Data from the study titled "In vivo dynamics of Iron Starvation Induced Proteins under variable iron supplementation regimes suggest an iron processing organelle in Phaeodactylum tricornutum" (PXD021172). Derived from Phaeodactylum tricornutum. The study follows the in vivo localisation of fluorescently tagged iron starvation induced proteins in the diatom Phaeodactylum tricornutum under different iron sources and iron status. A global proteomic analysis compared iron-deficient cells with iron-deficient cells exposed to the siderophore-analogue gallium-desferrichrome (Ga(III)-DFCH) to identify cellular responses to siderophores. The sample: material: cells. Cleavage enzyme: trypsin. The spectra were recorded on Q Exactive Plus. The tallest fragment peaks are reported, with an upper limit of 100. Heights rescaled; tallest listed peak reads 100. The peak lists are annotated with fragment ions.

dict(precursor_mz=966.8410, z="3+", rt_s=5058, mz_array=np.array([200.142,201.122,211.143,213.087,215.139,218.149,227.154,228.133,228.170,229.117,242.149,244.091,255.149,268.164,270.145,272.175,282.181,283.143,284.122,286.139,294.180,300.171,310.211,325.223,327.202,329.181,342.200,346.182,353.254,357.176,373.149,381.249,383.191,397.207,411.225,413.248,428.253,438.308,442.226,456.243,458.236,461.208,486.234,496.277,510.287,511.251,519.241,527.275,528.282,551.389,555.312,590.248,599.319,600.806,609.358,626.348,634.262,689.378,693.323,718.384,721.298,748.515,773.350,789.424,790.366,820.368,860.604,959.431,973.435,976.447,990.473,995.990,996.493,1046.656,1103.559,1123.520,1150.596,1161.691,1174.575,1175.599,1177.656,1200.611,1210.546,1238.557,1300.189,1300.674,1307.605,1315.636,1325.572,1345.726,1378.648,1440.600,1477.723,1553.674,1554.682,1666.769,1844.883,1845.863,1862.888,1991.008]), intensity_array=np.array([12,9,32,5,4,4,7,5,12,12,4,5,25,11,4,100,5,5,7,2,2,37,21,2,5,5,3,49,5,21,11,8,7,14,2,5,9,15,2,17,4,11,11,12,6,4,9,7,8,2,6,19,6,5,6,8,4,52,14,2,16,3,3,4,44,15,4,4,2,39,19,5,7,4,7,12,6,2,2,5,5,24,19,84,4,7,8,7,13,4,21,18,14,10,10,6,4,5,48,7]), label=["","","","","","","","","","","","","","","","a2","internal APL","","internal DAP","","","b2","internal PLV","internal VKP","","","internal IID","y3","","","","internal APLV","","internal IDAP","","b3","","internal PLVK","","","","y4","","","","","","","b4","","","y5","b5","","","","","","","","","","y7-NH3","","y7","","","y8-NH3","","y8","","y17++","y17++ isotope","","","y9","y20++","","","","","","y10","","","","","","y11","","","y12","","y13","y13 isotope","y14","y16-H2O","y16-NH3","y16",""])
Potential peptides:
  WIIDAPLVKPVIIDDSFWTVEDGNR (very strong, 99%)
Modifications: none | Molecular formula: C135H204N32O39 | Calculated monoisotopic mass: 2897.4963 Da | Precursor mass error: +1.7 ppm | Explained intensity: 46% | Bond coverage: 17 of 24 | Observed mass: 2897.501 Da